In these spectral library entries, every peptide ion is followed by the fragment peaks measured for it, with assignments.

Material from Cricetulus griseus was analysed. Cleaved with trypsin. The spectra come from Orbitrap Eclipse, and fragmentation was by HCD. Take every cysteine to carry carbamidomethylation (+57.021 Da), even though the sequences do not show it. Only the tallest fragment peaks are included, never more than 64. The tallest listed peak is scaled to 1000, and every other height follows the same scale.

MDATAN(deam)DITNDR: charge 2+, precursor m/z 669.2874
mz:129.102 abundance:208
mz:130.086 abundance:118
mz:145.097 abundance:54
mz:147.113 abundance:254
mz:155.082 abundance:57
mz:157.109 abundance:73 ann:y1-18
mz:169.097 abundance:75
mz:173.092 abundance:87
mz:175.119 abundance:161 ann:y1
mz:199.108 abundance:91
mz:201.070 abundance:58
mz:219.080 abundance:103 ann:a2
mz:226.119 abundance:51
mz:227.103 abundance:253
mz:246.182 abundance:396
mz:247.075 abundance:429 ann:b2
mz:270.109 abundance:86
mz:298.140 abundance:51
mz:318.113 abundance:288 ann:b3
mz:326.172 abundance:112
mz:341.146 abundance:77
mz:359.029 abundance:124
mz:361.028 abundance:140
mz:401.150 abundance:131 ann:b4-18
mz:419.161 abundance:70 ann:b4
mz:431.088 abundance:51
mz:444.257 abundance:186
mz:472.188 abundance:69 ann:b5-18
mz:472.278 abundance:481
mz:505.238 abundance:158 ann:y4
mz:531.748 abundance:187
mz:543.315 abundance:81
mz:581.840 abundance:371
mz:618.322 abundance:288 ann:y5
mz:639.353 abundance:675
mz:649.351 abundance:76
mz:649.686 abundance:72
mz:663.031 abundance:94
mz:663.361 abundance:189
mz:663.694 abundance:227
mz:676.377 abundance:107
mz:717.896 abundance:161
mz:723.382 abundance:66
mz:728.395 abundance:109
mz:731.894 abundance:620
mz:733.349 abundance:268 ann:y6
mz:753.414 abundance:453
mz:758.407 abundance:58
mz:758.902 abundance:113
mz:767.412 abundance:1000
mz:843.423 abundance:73
mz:848.377 abundance:835 ann:y7
mz:866.463 abundance:183
mz:871.951 abundance:87
mz:880.460 abundance:908
mz:915.997 abundance:83
mz:919.414 abundance:697 ann:y8
mz:924.996 abundance:125
mz:929.994 abundance:190
mz:973.523 abundance:107
mz:1020.462 abundance:333 ann:y9
mz:1062.489 abundance:52
mz:1091.499 abundance:194 ann:y10
mz:1206.526 abundance:110 ann:y11
P(correct): 99%

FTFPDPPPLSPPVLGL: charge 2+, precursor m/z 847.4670
mz:143.118 abundance:33
mz:169.134 abundance:29 ann:internal PV-28
mz:171.113 abundance:83 ann:y2-18
mz:175.119 abundance:53
mz:181.628 abundance:62
mz:189.123 abundance:90 ann:y2
mz:195.113 abundance:34 ann:internal PP
mz:197.129 abundance:40 ann:internal PV
mz:213.087 abundance:35 ann:internal PD
mz:221.129 abundance:22 ann:a2
mz:231.113 abundance:89 ann:b2-18
mz:249.124 abundance:50 ann:b2
mz:266.186 abundance:108
mz:267.101 abundance:31
mz:294.181 abundance:244 ann:internal PPV
mz:302.208 abundance:132 ann:y3
mz:308.197 abundance:29 ann:internal PPL
mz:353.219 abundance:22
mz:360.156 abundance:117 ann:internal FPD
mz:377.256 abundance:26
mz:378.182 abundance:179 ann:b3-18
mz:379.271 abundance:38
mz:381.214 abundance:47 ann:internal SPPV
mz:395.229 abundance:41 ann:internal PPLS
mz:396.192 abundance:31 ann:b3
mz:405.250 abundance:135 ann:internal PPPL
mz:407.266 abundance:134 ann:internal PPVL
mz:422.276 abundance:26
mz:425.276 abundance:50
mz:464.287 abundance:60 ann:internal PPVLG
mz:474.271 abundance:165
mz:482.298 abundance:63
mz:492.282 abundance:164 ann:internal PPPLS
mz:494.298 abundance:64
mz:498.329 abundance:49 ann:y5
mz:541.272 abundance:98
mz:589.798 abundance:40
mz:590.260 abundance:22 ann:b5-18
mz:595.382 abundance:1000 ann:y6
mz:598.803 abundance:39
mz:608.272 abundance:87 ann:b5
mz:617.330 abundance:47 ann:internal PDPPPL
mz:682.414 abundance:70 ann:y7
mz:686.353 abundance:42
mz:688.404 abundance:27
mz:704.363 abundance:84
mz:785.456 abundance:161
mz:802.378 abundance:60 ann:b7
mz:833.419 abundance:26
mz:851.430 abundance:34
mz:869.454 abundance:30
mz:887.466 abundance:41
mz:892.550 abundance:46 ann:y9
mz:898.539 abundance:56
mz:955.563 abundance:27
mz:989.602 abundance:63 ann:y10
mz:997.536 abundance:41
mz:1002.493 abundance:31
mz:1012.514 abundance:99 ann:b9
mz:1081.536 abundance:236 ann:b10-18
mz:1086.656 abundance:216 ann:y11
mz:1099.546 abundance:598 ann:b10
mz:1196.594 abundance:24 ann:b11
mz:1392.718 abundance:75 ann:b13
P(correct): 99%

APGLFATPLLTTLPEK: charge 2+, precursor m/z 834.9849
mz:141.102 abundance:111 ann:a2
mz:147.113 abundance:68 ann:y1
mz:155.082 abundance:100 ann:internal PG
mz:169.097 abundance:117 ann:b2
mz:172.108 abundance:37
mz:175.119 abundance:44
mz:181.626 abundance:62
mz:226.119 abundance:291 ann:b3
mz:227.103 abundance:68 ann:internal PE
mz:232.141 abundance:148
mz:240.171 abundance:69
mz:268.166 abundance:256 ann:internal PGL
mz:294.181 abundance:36
mz:311.208 abundance:513 ann:a4
mz:339.203 abundance:364 ann:b4
mz:355.198 abundance:53 ann:y3-18
mz:373.187 abundance:44
mz:373.209 abundance:642 ann:y3
mz:387.240 abundance:87
mz:415.235 abundance:155 ann:internal PGLF
mz:425.276 abundance:32 ann:internal TPLL
mz:441.250 abundance:41
mz:458.277 abundance:247 ann:a5
mz:486.272 abundance:284 ann:b5
mz:508.314 abundance:41
mz:520.282 abundance:37
mz:526.324 abundance:32 ann:internal PLLTT
mz:529.314 abundance:91 ann:a6
mz:557.310 abundance:153 ann:b6
mz:569.310 abundance:99
mz:583.338 abundance:31
mz:587.333 abundance:76
mz:621.398 abundance:61
mz:630.361 abundance:58 ann:a7
mz:639.409 abundance:79 ann:internal PLLTTL
mz:640.346 abundance:181 ann:b7-18
mz:658.357 abundance:156 ann:b7
mz:688.388 abundance:122 ann:y6
mz:690.921 abundance:93
mz:722.445 abundance:43
mz:724.352 abundance:77
mz:790.460 abundance:56 ann:y15-18^2
mz:793.482 abundance:54
mz:799.464 abundance:189 ann:y15^2
mz:801.472 abundance:64 ann:y7
mz:804.457 abundance:70
mz:825.976 abundance:153 ann:parent-18^2
mz:868.493 abundance:41 ann:b9
mz:914.552 abundance:30 ann:y8
mz:940.551 abundance:45
mz:981.578 abundance:33 ann:b10
mz:1011.609 abundance:1000 ann:y9
mz:1039.554 abundance:53
mz:1068.622 abundance:31
mz:1112.656 abundance:504 ann:y10
mz:1165.673 abundance:84
mz:1183.693 abundance:594
mz:1278.745 abundance:59 ann:b13-18
mz:1296.757 abundance:42 ann:b13
mz:1312.750 abundance:40 ann:y12-18
mz:1330.762 abundance:751 ann:y12
mz:1437.778 abundance:129
mz:1443.844 abundance:50 ann:y13
mz:1500.868 abundance:162 ann:y14
P(correct): 99%